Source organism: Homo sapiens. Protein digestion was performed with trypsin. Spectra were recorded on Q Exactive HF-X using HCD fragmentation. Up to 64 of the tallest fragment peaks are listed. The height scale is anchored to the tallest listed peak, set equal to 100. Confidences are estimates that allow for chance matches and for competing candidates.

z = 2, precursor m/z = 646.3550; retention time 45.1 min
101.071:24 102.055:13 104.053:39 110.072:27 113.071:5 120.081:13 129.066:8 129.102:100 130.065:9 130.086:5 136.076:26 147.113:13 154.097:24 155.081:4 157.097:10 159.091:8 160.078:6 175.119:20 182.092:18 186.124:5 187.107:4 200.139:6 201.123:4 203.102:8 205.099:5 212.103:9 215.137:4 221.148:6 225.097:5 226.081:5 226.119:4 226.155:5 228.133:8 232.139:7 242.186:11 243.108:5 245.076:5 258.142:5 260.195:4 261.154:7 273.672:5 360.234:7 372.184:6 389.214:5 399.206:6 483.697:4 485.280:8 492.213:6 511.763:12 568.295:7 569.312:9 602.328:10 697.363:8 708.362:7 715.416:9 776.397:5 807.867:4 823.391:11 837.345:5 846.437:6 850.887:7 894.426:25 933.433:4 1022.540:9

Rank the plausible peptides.
GVLKADEGISFR (firm)

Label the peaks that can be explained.
* 175.12 = y1
* 708.36 = y6
* 823.39 = y7
* 894.43 = y8
* 1022.54 = y9
* 511.76 = y9++
* 157.10 = b2
* 129.10 = a2
* 242.19 = a3
* 258.14 = GIS internal
* 102.06 = E immonium
* 120.08 = F immonium

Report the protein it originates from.
Peroxiredoxin-1 (PRDX1, Q06830), residues 117 to 128.

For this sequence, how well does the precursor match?
Using the theoretical m/z of 646.3539, one obtains an error of +1.7 ppm.

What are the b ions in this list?
b2.

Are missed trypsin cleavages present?
The enzyme failed to cut after K4, giving a count of 1.